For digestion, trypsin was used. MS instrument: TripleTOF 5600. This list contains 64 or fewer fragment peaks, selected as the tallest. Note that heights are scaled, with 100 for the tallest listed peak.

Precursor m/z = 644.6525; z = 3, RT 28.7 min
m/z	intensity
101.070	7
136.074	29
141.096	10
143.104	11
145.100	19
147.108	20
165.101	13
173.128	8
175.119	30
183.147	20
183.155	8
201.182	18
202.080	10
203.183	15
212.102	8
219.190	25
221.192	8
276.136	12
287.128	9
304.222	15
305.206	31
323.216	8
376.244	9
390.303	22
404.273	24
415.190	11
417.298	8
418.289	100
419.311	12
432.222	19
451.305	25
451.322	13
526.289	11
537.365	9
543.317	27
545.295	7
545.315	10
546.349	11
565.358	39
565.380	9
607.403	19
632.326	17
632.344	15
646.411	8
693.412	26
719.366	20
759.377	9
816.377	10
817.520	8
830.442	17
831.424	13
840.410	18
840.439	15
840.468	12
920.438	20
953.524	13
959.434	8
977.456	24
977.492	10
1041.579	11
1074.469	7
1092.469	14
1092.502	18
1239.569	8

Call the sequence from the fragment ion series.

The precursor at m/z 644.6525, charge 3+, has a neutral mass of 1930.936 Da.

y ladder, starting at 19.018 for water plus a proton, read from the C-terminus:
y1 175.119: +156.101 = R
y3 432.222: +257.103 = tentatively A + W, or C(+57.02) + P, or E + Q, order unknown
y4 545.295: +113.073 = L/I
y5 632.344: +87.049 = S
y6 719.366: +87.022 = S
y8 920.438: +201.072 = tentatively N + S, order unknown
y9 977.456: +57.018 = G
y10 1092.502: +115.046 = maybe D
y11 1239.569: +147.067 = F
From the last y ion to the whole peptide (MH+): 692.37 = a stretch that the mass alone does not identify

Take a proton (1.007) as the start and read the b series from the N-terminus:
b1 418.289: +417.282 = L/I with the terminal +304.21
b2 565.358: +147.069 = F
b3 693.412: +128.054 = Q

Result: (+304.21)-LFQF{115.046}G{201.072}SSL{257.103}R, incomplete where a mass is shown. L is written for L/I.

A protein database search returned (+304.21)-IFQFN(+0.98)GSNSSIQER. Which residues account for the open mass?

N(+0.98) weighs 115.027, for the gap of 115.046.
SN weighs 201.075, for the gap of 201.072.
QE weighs 257.101, for the gap of 257.103.
Calculated mass 1930.969 Da; observed 1930.936 Da.

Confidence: 0.90
Other candidates: (+304.21)-IFQFNGSNSSIQER isolated at M+1 - 0.05
Peak identities for the leading candidate:
immonium Q: 101.070
y1: 175.119
a1: 390.303
y3-NH3: 415.190
b1: 418.289
y3: 432.222
a2: 537.365
y4: 545.295
b2: 565.358
y5: 632.344
b3: 693.412
y6: 719.366
y7-NH3: 816.377
y8: 920.438
y9: 977.456
y10-H2O: 1074.469
y10: 1092.502
y11: 1239.569